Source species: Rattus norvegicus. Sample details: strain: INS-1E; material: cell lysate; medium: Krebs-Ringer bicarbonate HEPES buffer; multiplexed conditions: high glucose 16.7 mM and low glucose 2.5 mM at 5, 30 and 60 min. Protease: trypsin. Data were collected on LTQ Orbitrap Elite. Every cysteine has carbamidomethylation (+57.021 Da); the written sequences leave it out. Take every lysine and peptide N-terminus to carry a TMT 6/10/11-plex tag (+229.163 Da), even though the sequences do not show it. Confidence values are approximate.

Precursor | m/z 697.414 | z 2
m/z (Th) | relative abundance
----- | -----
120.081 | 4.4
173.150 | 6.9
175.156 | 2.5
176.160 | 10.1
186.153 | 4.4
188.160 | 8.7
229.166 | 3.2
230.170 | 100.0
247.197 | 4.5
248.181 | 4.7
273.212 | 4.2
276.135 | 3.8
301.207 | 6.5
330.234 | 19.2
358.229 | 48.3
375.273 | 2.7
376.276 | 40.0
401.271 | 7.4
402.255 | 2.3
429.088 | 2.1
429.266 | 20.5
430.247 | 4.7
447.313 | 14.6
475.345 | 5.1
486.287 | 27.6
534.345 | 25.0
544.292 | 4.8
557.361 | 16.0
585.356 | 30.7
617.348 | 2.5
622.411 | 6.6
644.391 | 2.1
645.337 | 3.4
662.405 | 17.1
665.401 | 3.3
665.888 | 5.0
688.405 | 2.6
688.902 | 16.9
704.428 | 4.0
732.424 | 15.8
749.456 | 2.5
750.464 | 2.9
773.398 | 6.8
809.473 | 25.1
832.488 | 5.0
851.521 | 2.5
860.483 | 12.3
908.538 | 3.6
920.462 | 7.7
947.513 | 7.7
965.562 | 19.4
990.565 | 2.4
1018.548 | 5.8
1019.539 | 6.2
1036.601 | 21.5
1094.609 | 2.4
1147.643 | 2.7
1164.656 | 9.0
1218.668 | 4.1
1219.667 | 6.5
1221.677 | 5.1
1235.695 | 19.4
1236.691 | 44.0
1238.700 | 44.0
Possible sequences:
1. QAGVFQSAK 0.99
Intensity explained: 66% | Bond coverage: 8 of 8 | From protein: Cytochrome c oxidase subunit 6C-2 (Cox6c2, P11951) | Protein positions: 68-76 | Protein's organism: Rattus norvegicus | Neutral mass: 1392.813 Da | Residues whose order the peaks leave open: none
Annotation:
y1	376.28
y2	447.31
y3	534.35
y4	662.41
y5	809.47
y6	908.54
y7	965.56
y8	1036.60
b1	358.23
b2	429.27
b3	486.29
b4	585.36
b5	732.42
b6	860.48
b7	947.51
b8	1018.55
y4-H2O	644.39
a1	330.23
a2	401.27
a4	557.36
a5	704.43
a6	832.49
precursor-H2O^2+	688.41
precursor-NH3^2+	688.90
FQ internal	276.14
F immonium	120.08
intact tag	230.17